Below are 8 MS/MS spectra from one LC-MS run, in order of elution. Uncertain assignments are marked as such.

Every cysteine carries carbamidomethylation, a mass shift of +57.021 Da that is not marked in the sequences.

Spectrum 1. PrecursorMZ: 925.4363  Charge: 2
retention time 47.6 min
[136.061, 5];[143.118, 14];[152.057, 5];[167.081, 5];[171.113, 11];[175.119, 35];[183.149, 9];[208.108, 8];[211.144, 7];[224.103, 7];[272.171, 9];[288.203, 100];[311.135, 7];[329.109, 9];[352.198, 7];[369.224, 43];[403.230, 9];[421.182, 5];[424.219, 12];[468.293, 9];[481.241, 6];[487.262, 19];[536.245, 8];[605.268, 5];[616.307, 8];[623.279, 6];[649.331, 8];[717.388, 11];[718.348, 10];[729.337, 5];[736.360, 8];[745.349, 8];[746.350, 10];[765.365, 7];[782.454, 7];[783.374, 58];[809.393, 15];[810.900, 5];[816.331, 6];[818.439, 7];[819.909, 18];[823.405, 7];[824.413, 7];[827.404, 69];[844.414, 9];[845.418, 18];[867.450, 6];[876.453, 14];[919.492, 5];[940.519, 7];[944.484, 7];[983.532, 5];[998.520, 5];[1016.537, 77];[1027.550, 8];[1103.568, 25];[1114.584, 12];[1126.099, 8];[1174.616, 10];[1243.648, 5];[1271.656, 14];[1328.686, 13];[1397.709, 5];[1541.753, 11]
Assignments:
* 143.118 = int(AV-28)
* 171.113 = int(AV)
* 175.119 = y1
* 183.149 = a2
* 211.144 = b2
* 288.203 = y2
* 403.230 = y3
* 424.219 = b5-98
* 481.241 = b6-98
* 649.331 = b8-98
* 717.388 = y7
* 736.360 = b9-98
* 816.331 = b9-18
* 818.439 = y8
* 819.909 = y18-98^2+
* 876.453 = precursor-98^2+
* 919.492 = y9
* 998.520 = y10-18
* 1016.537 = y10
* 1103.568 = y11
* 1174.616 = y12
* 1271.656 = y13
* 1328.686 = y14
* 1397.709 = y15-98
* 1541.753 = y17-98
Putative IDs: {"LPSGS[Phospho]GPASPTTGSAVDIR": 0.65, "LPS[Phospho]GSGPASPTTGSAVDIR": 0.30}
Localization is not certain.

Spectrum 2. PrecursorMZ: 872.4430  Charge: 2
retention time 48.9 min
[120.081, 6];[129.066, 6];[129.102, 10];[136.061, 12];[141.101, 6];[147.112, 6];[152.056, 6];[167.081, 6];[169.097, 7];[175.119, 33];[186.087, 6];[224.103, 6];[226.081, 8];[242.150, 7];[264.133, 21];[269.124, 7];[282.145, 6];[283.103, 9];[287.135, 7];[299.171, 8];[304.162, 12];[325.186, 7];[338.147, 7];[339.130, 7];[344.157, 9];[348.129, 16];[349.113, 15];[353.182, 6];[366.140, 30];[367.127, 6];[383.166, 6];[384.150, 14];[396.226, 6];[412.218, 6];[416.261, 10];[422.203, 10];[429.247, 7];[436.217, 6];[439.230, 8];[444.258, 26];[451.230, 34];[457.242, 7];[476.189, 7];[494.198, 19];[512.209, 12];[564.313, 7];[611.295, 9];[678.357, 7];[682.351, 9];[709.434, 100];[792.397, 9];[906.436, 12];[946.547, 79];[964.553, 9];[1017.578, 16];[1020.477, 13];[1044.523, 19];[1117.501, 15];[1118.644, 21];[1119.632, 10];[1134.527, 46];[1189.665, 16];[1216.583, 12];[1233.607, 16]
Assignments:
* 175.119 = y1
* 242.150 = int(GLA)
* 269.124 = b3-18
* 287.135 = b3
* 299.171 = int(QGL)
* 344.157 = b4
* 416.261 = y3
* 429.247 = a5
* 439.230 = b5-18
* 457.242 = b5
* 682.351 = b8-18
* 709.434 = y6
* 946.547 = y9-98
* 1017.578 = y10-98
* 1044.523 = y9
* 1189.665 = y12-98
Putative IDs: {"ASQGLATAPAS[Phospho]PPVLQR": 0.99}

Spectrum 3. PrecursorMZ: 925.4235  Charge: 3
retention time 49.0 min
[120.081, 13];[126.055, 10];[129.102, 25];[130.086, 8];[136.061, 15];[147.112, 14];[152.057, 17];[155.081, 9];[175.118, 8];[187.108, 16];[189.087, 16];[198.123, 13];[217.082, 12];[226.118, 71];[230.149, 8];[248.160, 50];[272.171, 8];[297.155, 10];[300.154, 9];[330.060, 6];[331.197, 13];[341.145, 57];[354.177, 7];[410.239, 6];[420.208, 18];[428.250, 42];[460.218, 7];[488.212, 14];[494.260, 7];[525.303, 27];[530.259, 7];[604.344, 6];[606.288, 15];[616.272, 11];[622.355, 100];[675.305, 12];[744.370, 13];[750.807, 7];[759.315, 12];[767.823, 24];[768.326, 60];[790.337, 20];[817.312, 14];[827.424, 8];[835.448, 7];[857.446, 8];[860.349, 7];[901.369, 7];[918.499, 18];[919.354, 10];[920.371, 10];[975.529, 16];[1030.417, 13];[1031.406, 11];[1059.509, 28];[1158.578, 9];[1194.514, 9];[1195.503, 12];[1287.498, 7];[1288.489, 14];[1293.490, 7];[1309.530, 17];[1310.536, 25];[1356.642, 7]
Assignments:
* 120.081 = immonium F
* 129.102 = y1-18
* 130.086 = y1-17
* 147.112 = y1
* 226.118 = int(GPA)
* 297.155 = int(PAQ)
* 331.197 = y3
* 354.177 = int(GPAQ)
* 410.239 = y4-18
* 428.250 = y4
* 525.303 = y5
* 530.259 = b9^2+
* 604.344 = y6-18
* 622.355 = y6
* 744.370 = b6
* 857.446 = b7
* 918.499 = y9
* 920.371 = b16-17^2+
* 975.529 = y10
* 1059.509 = b9
* 1158.578 = b10
* 1356.642 = b12-98
Putative IDs: {"FPVREDLSDVT[Phospho]DEDTGPAQPPPPSK": 0.70, "FPVREDLSDVTDEDT[Phospho]GPAQPPPPSK": 0.30}
Localization is not certain.

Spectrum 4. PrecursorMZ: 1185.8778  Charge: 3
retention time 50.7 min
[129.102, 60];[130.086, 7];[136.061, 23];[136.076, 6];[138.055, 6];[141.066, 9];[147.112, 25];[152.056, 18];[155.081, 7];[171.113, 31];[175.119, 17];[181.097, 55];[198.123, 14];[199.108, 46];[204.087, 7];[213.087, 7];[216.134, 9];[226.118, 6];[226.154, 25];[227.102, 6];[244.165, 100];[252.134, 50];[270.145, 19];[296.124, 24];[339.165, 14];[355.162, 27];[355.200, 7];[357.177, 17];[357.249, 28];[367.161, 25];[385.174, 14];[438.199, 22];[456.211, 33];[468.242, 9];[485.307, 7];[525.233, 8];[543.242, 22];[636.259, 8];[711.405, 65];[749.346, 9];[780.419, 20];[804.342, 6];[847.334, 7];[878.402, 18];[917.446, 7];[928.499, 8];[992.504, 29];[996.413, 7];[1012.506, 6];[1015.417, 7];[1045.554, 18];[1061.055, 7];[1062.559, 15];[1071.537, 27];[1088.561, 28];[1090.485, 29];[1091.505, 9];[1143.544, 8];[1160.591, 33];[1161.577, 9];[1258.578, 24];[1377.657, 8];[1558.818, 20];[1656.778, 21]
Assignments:
* 129.102 = y1-18
* 130.086 = y1-17
* 136.076 = immonium Y
* 147.112 = y1
* 171.113 = int(PT-28)
* 181.097 = int(PT-18)
* 198.123 = int(SK-18)
* 199.108 = int(PT)
* 213.087 = int(DP)
* 216.134 = int(SK)
* 226.154 = y2-18
* 227.102 = int(PE)
* 244.165 = y2
* 252.134 = int(PTA-18)
* 270.145 = int(PTA)
* 355.162 = int(PEQ)
* 357.177 = a4
* 357.249 = y3
* 367.161 = b4-18
* 385.174 = b4
* 438.199 = b5-18
* 456.211 = b5
* 468.242 = int(PEQI)
* 485.307 = y4
* 525.233 = b6-18
* 543.242 = b6
* 711.405 = y6
* 780.419 = y7-98
* 878.402 = y7
* 992.504 = y9-98
* 1090.485 = y9
* 1091.505 = y31^3+
* 1160.591 = y11-98
* 1258.578 = y11
* 1558.818 = y15-98
* 1656.778 = y15
Putative IDs: {"ADPTASCTSYQSLASSGSKPLTSPAPDS[Phospho]PEQIPK": 0.90}

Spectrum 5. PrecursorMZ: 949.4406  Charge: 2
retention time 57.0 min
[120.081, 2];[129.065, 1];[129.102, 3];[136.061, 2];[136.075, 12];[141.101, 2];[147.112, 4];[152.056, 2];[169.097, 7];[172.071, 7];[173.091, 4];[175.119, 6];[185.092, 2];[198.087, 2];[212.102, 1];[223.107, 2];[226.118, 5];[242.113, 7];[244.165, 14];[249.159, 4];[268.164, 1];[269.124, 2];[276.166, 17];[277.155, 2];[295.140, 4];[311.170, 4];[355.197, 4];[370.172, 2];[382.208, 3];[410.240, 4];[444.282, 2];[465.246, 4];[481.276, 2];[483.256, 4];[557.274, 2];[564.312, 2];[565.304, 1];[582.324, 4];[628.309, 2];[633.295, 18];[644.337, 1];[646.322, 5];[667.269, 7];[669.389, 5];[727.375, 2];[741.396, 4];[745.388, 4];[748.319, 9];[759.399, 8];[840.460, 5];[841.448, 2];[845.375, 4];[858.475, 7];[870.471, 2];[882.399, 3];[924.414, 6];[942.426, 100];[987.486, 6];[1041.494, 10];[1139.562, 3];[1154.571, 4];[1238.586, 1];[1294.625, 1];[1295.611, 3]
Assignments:
* 136.075 = immonium Y
* 173.091 = int(TA)
* 175.119 = y1
* 249.159 = a2
* 276.166 = y2
* 277.155 = b2
* 633.295 = y5
* 646.322 = b6-98
* 667.269 = int(PPDNQD)
* 748.319 = y6
* 759.399 = b7-98
* 845.375 = y7
* 858.475 = b8-98
* 924.414 = y8-18
* 942.426 = y8
* 1041.494 = y9
* 1154.571 = y10
Putative IDs: {"YLTAS[Phospho]QLVPPDNQDTR": 0.75, "YLT[Phospho]ASQLVPPDNQDTR": 0.25}
Localization is not certain.

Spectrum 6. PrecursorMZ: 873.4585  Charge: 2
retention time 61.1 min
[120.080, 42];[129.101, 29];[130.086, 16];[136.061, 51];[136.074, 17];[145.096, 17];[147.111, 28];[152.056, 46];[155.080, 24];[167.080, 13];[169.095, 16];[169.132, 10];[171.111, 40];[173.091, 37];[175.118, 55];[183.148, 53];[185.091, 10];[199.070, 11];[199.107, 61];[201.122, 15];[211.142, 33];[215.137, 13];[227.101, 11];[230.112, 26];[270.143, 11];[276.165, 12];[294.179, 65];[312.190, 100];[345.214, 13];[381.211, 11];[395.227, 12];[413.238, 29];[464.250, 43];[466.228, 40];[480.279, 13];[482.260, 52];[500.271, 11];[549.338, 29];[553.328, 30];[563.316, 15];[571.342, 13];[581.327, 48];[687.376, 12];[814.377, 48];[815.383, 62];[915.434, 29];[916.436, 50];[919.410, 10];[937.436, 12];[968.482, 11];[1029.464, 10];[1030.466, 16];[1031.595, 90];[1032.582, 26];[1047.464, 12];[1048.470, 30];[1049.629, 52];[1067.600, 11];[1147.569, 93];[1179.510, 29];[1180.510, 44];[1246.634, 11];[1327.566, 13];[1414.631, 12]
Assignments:
* 129.101 = y1-18
* 130.086 = y1-17
* 147.111 = y1
* 171.111 = a2
* 199.107 = b2
* 294.179 = b3-18
* 312.190 = b3
* 345.214 = y3
* 395.227 = b4-18
* 413.238 = b4
* 482.260 = b5-18
* 500.271 = b5
* 549.338 = int(PLGPLA)
* 581.327 = b6-18
* 919.410 = y9-18
* 937.436 = y9
* 1147.569 = y11
* 1246.634 = y12
Putative IDs: {"TPITSVPLGPLASS[Phospho]PTK": 0.70, "TPITSVPLGPLAS[Phospho]SPTK": 0.25}
Localization is not certain.

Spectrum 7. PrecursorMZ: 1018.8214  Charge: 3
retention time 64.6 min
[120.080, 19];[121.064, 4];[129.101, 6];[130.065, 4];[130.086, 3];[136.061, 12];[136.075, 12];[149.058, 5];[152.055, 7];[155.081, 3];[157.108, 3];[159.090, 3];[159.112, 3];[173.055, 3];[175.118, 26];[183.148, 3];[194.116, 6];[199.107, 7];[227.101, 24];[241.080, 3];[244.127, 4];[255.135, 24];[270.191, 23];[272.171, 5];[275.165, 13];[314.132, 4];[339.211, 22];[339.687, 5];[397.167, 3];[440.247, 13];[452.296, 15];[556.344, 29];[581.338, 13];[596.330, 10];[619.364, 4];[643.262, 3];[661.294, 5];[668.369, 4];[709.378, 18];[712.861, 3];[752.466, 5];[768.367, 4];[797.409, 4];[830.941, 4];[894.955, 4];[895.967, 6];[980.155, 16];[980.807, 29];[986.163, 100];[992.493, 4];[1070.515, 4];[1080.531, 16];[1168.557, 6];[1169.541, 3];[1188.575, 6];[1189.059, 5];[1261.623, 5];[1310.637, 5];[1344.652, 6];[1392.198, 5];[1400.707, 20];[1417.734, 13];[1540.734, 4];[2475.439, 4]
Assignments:
* 120.080 = immonium F
* 157.108 = y1-18
* 175.118 = y1
* 199.107 = int(PE-28)
* 227.101 = int(PE)
* 244.127 = int(ATA)
* 270.191 = b2
* 275.165 = y4^2+
* 339.211 = b3-98
* 339.687 = y5^2+
* 452.296 = b4-98
* 581.338 = b5-98
* 596.330 = y10^2+
* 668.369 = b6-98
* 709.378 = y12^2+
* 797.409 = b7-98
* 830.941 = y15^2+
* 894.955 = y17^2+
* 986.163 = precursor-98^3+
* 1080.531 = y21^2+
* 1168.557 = b11-98
* 1188.575 = y23^2+
* 1189.059 = b23^2+
* 1400.707 = y12-17
* 1417.734 = y12
Putative IDs: {"RLS[Phospho]LESEGANEGATAAPELSALEEAFRR": 0.90}

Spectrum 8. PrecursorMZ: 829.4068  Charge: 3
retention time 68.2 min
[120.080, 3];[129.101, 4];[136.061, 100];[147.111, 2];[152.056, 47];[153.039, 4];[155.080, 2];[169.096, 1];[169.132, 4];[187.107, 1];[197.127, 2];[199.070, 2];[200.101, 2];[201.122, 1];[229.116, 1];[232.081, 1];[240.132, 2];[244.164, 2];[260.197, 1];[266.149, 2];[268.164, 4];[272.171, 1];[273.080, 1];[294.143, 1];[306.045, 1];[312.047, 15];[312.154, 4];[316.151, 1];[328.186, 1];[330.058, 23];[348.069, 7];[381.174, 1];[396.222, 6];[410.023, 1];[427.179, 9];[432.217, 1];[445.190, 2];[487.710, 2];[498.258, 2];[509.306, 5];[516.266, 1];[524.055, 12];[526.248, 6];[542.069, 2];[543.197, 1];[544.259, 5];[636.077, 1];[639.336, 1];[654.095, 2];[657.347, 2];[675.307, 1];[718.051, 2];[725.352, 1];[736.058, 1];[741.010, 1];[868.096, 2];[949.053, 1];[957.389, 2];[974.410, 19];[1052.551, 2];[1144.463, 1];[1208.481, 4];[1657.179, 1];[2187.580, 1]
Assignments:
* 129.101 = y1-18
* 147.111 = y1
* 187.107 = y2-17
* 199.070 = b2-18
* 312.154 = b3-18
* 427.179 = b4-18
* 432.217 = y4
* 445.190 = b4
* 487.710 = y9^2+
* 516.266 = a5
* 526.248 = b5-18
* 544.259 = b5
* 639.336 = b6-18
* 657.347 = b6
* 675.307 = y6
* 957.389 = y9-17
* 974.410 = y9
* 1052.551 = b10
* 1208.481 = y11
Putative IDs: {"ESLDVIPVAQLLSM[Oxidation]PSDQDNNGK": 0.90}

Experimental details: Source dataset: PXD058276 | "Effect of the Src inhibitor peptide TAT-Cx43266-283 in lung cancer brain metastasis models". The sample originates from Mus musculus. Experimental condition: extract: phosphopeptides (titanium dioxide enrichment). The proteins had been digested by trypsin. Measurements were performed with Q Exactive as the instrument.